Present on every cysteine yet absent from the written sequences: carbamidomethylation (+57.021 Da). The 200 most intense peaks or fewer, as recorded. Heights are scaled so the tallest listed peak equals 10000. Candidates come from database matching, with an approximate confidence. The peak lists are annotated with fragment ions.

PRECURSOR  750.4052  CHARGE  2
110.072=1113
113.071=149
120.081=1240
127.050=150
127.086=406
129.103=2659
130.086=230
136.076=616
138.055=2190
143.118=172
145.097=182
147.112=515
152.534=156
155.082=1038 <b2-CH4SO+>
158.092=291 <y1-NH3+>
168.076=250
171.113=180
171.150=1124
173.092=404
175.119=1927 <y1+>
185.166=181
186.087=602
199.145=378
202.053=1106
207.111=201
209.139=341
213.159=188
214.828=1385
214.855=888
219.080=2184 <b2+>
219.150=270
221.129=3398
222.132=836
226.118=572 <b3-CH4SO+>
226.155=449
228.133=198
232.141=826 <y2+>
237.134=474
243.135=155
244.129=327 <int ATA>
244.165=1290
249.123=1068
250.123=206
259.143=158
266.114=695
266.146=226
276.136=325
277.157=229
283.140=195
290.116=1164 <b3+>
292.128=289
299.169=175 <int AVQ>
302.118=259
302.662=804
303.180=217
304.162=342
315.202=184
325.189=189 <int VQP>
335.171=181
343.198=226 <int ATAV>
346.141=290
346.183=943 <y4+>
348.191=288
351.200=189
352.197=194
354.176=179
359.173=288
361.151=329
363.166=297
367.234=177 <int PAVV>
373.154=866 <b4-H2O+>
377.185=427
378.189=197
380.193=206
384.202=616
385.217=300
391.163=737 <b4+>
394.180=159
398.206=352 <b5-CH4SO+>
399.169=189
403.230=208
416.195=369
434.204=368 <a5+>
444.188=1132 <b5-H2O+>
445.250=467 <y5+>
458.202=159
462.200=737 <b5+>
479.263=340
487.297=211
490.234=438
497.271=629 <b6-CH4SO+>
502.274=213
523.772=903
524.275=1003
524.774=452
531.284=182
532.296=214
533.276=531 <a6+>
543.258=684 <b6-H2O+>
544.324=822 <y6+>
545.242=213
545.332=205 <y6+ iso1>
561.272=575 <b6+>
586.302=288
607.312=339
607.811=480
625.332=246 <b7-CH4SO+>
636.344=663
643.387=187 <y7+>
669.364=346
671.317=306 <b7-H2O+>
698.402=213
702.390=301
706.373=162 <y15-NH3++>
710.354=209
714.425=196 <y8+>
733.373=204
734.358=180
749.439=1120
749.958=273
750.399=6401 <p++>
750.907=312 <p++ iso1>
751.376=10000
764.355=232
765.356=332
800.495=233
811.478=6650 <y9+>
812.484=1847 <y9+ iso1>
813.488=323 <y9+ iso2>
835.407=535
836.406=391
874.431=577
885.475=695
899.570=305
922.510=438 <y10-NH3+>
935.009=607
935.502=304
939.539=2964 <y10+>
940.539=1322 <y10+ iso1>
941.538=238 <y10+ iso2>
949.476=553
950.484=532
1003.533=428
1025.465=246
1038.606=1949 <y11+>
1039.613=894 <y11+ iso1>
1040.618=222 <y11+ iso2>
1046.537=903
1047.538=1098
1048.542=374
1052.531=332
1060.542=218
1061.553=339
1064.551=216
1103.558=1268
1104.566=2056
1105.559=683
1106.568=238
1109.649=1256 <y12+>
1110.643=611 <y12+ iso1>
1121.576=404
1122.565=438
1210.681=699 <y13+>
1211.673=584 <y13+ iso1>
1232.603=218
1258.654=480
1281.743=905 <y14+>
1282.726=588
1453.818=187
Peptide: AM(ox)ATAVQPAVVVGGGR
How sure: 99%
Also possible: none
Mods: oxidation on M2; Molecular formula: C63H110N20O20S; Calculated mass: 1498.7926 Da; Precursor error: +2.2 ppm; Bonds covered: 13 of 15; Source protein: Uncharacterized protein (LOC100834027, I1I2E8); Position in protein: 44-59; Taxon: Brachypodium distachyon; Residues the ladder does not order: A1-M2

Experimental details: The analysed material came from Brachypodium distachyon. Recorded for this sample: material: leaf; health: healthy; extract: co-immunoprecipitation eluate, in-gel trypsin digest. Proteolysis: trypsin. These are HCD spectra acquired on Q Exactive HF.